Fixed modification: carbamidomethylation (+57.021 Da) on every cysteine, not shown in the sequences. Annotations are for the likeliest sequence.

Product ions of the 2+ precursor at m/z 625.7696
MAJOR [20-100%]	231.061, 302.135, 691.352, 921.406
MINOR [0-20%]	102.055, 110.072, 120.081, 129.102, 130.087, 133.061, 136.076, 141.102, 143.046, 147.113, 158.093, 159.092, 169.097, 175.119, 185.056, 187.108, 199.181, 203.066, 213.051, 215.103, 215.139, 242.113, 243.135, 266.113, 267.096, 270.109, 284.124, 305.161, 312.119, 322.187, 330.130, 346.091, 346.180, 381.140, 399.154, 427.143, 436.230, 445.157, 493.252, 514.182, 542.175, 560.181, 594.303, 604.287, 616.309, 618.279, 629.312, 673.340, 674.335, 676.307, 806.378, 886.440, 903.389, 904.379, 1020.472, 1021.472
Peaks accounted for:
m/z 175.119: y1+
m/z 322.187: y2+
m/z 436.230: y3+
m/z 493.252: y4+
m/z 594.303: y5+
m/z 691.352: y6+
m/z 346.180: y6++
m/z 806.378: y7+
m/z 921.406: y8+
m/z 1020.472: y9+
m/z 231.061: b2+
m/z 330.130: b3+
m/z 445.157: b4+
m/z 560.181: b5+
m/z 158.093: y1-NH3+
m/z 305.161: y2-NH3+
m/z 673.340: y6-H2O+
m/z 903.389: y8-H2O+
m/z 904.379: y8-NH3+
m/z 213.051: b2-H2O+
m/z 312.119: b3-H2O+
m/z 427.143: b4-H2O+
m/z 542.175: b5-H2O+
m/z 203.066: a2+
m/z 302.135: a3+
m/z 187.108: int(N[+0.9840]V-CO)
m/z 215.103: int(N[+0.9840]V)
m/z 120.081: Imm-F
m/z 1021.472: y9+ isotope
Match: DN[+0.9840]VDDPTGNFR
Probability correct: 0.99
Modified residues: deamidation on N2
Molecular formula: C51H75N15O22
Explained intensity: 78%
Bonds covered: 9 of 10
Protein's organism: Homo sapiens
Observed mass: 1249.525 Da
Stretches of unproven order: D1-N2

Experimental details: The sample comes from Homo sapiens. Sample conditions: method: Q Exactive, LC-MS/MS. The proteins underwent trypsin digestion. Fragmentation used: HCD.